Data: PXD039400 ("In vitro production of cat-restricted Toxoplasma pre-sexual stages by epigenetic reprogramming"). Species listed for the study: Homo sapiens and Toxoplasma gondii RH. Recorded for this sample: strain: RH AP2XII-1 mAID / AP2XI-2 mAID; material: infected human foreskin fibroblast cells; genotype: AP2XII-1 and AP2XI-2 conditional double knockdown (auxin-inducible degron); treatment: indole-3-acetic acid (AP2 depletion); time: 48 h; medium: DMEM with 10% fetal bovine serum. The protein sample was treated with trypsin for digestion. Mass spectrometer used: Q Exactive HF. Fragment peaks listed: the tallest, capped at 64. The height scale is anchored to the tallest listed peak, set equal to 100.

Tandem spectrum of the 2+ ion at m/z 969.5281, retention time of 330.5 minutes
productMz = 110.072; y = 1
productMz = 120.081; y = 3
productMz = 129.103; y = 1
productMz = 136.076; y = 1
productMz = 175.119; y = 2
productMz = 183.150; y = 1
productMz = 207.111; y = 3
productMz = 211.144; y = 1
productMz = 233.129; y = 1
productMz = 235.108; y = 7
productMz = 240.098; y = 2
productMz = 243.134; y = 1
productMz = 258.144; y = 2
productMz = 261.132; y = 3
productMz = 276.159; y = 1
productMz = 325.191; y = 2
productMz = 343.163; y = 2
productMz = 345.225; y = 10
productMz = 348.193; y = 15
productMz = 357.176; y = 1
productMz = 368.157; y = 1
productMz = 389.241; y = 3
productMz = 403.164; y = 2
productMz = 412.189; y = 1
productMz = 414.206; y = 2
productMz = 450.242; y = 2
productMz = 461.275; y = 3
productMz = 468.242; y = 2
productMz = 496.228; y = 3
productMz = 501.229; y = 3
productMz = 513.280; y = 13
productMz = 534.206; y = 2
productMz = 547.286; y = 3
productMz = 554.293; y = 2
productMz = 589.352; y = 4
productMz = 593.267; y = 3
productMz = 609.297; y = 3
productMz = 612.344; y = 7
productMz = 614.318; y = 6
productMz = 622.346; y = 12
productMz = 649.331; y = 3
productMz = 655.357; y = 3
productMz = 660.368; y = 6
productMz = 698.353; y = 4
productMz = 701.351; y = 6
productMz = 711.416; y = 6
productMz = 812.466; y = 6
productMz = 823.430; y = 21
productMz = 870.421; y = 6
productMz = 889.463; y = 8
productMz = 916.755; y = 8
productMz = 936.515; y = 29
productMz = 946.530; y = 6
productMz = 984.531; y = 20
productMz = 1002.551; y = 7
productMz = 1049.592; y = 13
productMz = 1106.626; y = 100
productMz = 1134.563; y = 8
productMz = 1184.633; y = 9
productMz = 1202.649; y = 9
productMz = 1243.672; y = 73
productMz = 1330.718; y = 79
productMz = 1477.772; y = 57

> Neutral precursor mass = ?
1937.042 Da [(m/z − 1.00728) × 2].

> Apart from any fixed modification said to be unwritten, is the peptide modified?
No, none.

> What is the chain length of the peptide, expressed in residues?
The peptide is 17 residues long.

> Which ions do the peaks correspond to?
175.12 = y1 +R; 345.23 = y3 +LG; 547.29 = y5 +SD; 660.37 = y6 +L; 823.43 = y7 +Y; 936.52 = y8 +L; 1049.59 = y9 +L; 1106.63 = y10 +G; 1243.67 = y11 +H; 622.35 = y11++; 1330.72 = y12 +S; 1477.77 = y13 +F; 235.11 = b2 +SF; 348.19 = b3 +L; 461.28 = b4 +L; 889.46 = b8; 1002.55 = b9 +L; 984.53 = b9-H2O; 207.11 = a2; 110.07 = imm(H); 120.08 = imm(F); 136.08 = imm(Y)

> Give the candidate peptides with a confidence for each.
1) SFLLFSHGLLYLSDLGR - near certain

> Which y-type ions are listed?
y1, y3, y5, y6, y7, y8, y9, y10, y11, y12 and y13.